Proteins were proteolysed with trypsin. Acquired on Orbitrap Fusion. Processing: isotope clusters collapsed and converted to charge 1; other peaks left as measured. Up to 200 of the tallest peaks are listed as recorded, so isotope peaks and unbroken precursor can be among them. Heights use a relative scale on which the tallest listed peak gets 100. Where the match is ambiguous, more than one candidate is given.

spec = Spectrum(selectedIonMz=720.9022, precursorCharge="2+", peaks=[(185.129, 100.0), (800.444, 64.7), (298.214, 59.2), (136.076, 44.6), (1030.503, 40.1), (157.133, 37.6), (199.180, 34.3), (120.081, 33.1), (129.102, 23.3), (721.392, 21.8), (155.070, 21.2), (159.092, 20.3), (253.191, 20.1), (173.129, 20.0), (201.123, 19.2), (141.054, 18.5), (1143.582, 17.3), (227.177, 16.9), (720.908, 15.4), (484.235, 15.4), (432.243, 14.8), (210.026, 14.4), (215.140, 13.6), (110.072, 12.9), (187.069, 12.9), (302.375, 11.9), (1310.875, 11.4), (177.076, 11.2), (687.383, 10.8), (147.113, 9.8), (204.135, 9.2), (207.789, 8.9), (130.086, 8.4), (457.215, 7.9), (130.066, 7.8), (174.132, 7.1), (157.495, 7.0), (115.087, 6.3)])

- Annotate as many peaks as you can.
  147.113 y(1) +K, 204.135 y(2) +G, 432.243 y(4) +DI, 800.444 y(8), 1030.503 y(10) +DD, 1143.582 y(11) +I, 185.129 b(2) +LA, 298.214 b(3) +L, 129.102 y(1)-H2O, 130.086 y(1)-NH3, 157.133 a(2), 173.129 internal SL-CO, 199.180 internal LI-CO, 201.123 internal SL, 227.177 internal LI

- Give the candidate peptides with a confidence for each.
  LALIDDPASLDIGK
Confidence: near certain